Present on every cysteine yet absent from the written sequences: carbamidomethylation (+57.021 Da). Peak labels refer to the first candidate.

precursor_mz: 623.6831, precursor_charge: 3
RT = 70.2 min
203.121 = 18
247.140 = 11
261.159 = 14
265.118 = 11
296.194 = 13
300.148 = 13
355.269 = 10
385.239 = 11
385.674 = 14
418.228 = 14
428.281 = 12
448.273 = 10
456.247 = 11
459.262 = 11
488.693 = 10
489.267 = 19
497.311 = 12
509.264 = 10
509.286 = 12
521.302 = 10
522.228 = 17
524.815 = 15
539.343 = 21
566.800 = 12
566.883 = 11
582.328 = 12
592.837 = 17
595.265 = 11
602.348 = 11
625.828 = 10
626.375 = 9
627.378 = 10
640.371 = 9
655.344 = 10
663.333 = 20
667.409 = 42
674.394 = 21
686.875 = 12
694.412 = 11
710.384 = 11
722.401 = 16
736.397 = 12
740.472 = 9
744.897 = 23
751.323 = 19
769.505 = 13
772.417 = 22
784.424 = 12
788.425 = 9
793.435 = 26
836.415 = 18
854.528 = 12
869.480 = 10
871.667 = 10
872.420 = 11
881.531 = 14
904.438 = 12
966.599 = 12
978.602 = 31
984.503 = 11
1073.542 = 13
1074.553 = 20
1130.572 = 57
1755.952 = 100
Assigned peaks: 418.228 y4; 489.267 y5 +A; 602.348 y6 +I; 788.425 y8 +DA; 1073.542 y11 +GLN[Deamidated]; 1130.572 y12 +G; 793.435 y16^2; 1755.952 y18 +GL; 626.375 b6; 966.599 b10; 784.424 y16-18^2; 869.480 y18-18^2; 625.828 b13-17^2
Peptide candidates:
1. IGLVDKIGGLN[Deamidated]DAIAEAAK (confidence 98%)
Molecular formula: C82H141N21O28
Theoretical neutral mass: 1868.0255 Da
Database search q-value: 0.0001
Precursor neutral mass: 1868.027 Da
Stretches of unproven order: G2-L3, V4-K6, G9-L10, D12-A13, E16-K19

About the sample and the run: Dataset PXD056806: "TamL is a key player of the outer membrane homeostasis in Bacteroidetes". organism=Flavobacterium johnsoniae. Conditions of this sample: medium: CYE medium. The proteins underwent trypsin digestion. Mass spectrometer: timsTOF Pro.